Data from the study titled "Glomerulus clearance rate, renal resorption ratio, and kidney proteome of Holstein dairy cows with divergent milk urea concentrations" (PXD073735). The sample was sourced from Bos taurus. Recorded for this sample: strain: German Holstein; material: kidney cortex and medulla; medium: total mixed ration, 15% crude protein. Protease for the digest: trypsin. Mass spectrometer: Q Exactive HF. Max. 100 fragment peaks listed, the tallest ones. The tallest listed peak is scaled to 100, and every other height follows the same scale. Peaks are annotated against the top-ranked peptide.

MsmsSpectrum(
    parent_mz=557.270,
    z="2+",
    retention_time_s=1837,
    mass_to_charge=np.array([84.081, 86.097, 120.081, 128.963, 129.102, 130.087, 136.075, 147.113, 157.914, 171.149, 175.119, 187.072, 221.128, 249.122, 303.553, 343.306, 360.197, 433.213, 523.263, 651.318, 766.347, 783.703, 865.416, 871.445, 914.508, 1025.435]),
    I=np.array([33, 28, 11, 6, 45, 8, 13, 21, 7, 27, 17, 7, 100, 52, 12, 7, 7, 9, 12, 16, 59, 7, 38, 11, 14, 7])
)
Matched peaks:
y1: 175.119
y3: 360.197
y4: 523.263
y5: 651.318
y6: 766.347
y7: 865.416
y7^2+: 433.213
b2: 249.122
a2: 221.128
F immonium: 120.081
Y immonium: 136.075
Putative peptide: TFVDQYGQR
Est. probability: 99%
Monoisotopic mass: 1112.5251 Da
Matched intensity: 58%
Bonds covered: 6 of 8